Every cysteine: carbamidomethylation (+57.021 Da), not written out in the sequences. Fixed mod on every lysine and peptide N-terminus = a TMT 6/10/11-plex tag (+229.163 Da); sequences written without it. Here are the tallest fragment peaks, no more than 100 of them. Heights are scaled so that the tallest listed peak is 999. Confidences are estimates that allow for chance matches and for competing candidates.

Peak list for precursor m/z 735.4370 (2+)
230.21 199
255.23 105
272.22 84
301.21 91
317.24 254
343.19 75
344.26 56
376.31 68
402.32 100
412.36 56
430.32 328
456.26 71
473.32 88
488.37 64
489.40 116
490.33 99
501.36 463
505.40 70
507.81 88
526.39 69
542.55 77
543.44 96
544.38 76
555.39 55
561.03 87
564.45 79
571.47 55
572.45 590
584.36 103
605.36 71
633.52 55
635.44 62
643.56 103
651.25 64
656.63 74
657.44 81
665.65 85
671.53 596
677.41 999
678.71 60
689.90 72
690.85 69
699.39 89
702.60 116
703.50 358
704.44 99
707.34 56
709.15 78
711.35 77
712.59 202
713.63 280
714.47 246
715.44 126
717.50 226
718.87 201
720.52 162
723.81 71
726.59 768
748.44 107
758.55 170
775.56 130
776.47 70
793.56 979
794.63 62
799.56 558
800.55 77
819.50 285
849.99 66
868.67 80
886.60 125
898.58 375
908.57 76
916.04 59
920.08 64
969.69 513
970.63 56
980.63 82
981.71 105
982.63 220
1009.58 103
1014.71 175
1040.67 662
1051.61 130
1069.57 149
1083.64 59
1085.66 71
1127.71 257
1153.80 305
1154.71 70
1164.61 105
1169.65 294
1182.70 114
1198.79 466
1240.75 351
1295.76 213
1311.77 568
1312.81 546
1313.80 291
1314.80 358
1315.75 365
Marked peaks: 255.23: y2-NH3 | 272.22: y2 | 317.24: b1 | 343.19: y3 | 402.32: a2 | 412.36: b2-H2O | 430.32: b2 | 456.26: y4 | 473.32: a3 | 501.36: b3 | 572.45: b4 | 584.36: y5 | 643.56: a5 | 671.53: b5 | 712.59: y6 | 726.59: p-H2O(2+) | 758.55: b6 | 799.56: y7 | 800.55: y7 M+1 | 868.67: b7-H2O | 886.60: b7 | 898.58: y8 | 969.69: y9 | 970.63: y9 M+1 | 1014.71: b8 | 1040.67: y10 | 1127.71: b9 | 1153.80: y11 | 1154.71: y11 M+1 | 1198.79: b10 | 1295.76: b11
Candidate: SLAAVSQQLAPR
Assignment confidence: 0.99
Modifications: only the fixed ones
Intensity explained: 42%
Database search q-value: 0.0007
From protein: Talin-1 (TLN1, Q9Y490)
Taxon: Homo sapiens
Residues the ladder does not order: none

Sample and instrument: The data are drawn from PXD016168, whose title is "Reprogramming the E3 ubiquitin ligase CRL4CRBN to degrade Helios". Biological source: Homo sapiens. Recorded for this sample: run type: fraction series; strain: Jurkat; material: cells; health: T-cell acute lymphoblastic leukemia cell line; time: 4 hours; tmt channels: vehicle (DMSO) x3, ALV1 1 µM, ALV2 1 µM; fraction: 13. The enzyme used for digestion was trypsin. Instrument: Orbitrap Fusion Lumos, CID. Low-resolution MS/MS; allow 0.5 m/z on fragment masses.